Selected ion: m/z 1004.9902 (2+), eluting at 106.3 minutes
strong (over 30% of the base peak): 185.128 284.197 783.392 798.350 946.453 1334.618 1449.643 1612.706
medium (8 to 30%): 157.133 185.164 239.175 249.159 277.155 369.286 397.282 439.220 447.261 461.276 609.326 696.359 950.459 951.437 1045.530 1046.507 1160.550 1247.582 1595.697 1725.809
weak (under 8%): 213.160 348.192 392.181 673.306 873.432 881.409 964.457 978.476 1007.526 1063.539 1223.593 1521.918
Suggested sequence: IAVIYDSSDVYSSGIYEK - 99%
Cleavages seen: 13 of 17 | From protein: ABC transporter substrate-binding protein (ABID13_001544, A0A3E2VFW0) | Protein positions: 197-214 | Taxon: Enterocloster citroniae | Precursor neutral mass: 2007.966 Da
Fragment annotation: a2 = 157.133, b2 = 185.128, int. VI-CO = 185.164, int. VI = 213.160, int. IY-CO = 249.159, int. IY = 277.155, b3 = 284.197, a4 = 369.286, int. IYD = 392.181, b4 = 397.282, y3 = 439.220, int. AVIY = 447.261, y5 = 609.326, y6 = 696.359, y7 = 783.392, y14-NH3 2+ = 798.350, y8 = 946.453, b9 = 964.457, y9 = 1045.530, b10 = 1063.539, y10 = 1160.550, y11 = 1247.582, y12 = 1334.618, y13 = 1449.643, y14 = 1612.706

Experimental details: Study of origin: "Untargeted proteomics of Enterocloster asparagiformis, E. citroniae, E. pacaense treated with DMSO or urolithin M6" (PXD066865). Sample details: material: cell lysate; treatment: vehicle (DMSO); time: 4 h. Protease for the digest: trypsin. Tandem mass spectra were obtained on Orbitrap Fusion.